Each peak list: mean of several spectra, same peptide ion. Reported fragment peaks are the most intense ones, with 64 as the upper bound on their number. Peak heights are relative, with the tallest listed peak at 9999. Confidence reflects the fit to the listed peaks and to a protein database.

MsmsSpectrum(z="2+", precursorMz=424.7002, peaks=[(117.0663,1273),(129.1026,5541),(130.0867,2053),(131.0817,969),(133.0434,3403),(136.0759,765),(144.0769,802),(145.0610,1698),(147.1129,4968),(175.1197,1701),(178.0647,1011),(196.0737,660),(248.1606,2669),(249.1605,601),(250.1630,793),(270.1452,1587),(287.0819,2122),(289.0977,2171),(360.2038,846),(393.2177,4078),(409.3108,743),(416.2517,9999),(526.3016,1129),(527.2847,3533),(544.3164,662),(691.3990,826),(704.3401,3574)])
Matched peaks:
a2 117.0663
y1-H2O 129.1026
y1-NH3 130.0867
imm(C(cam)) 133.0434
b2 145.0610
y1 147.1129
y2 248.1606
y2+i 249.1605
internal PAT 270.1452
b3-H2O 287.0819
internal C(cam)Q 289.0977
y4 416.2517
y5-H2O 526.3016
y5-NH3 527.2847
y6 704.3401
Possible identities:
1. GSC(cam)QPATK [very high]
PTMs: carbamidomethylation on C3
Explained intensity: 77%
Bonds covered: 4 of 7
Protein match: Superoxide dismutase [Cu-Zn] (sodC, P0AGD1)
Residues: 72-79
Residues the ladder does not order: G1-S2, C3-Q4, P5-A6

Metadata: Taxon: Escherichia coli. Precursors were fragmented using HCD.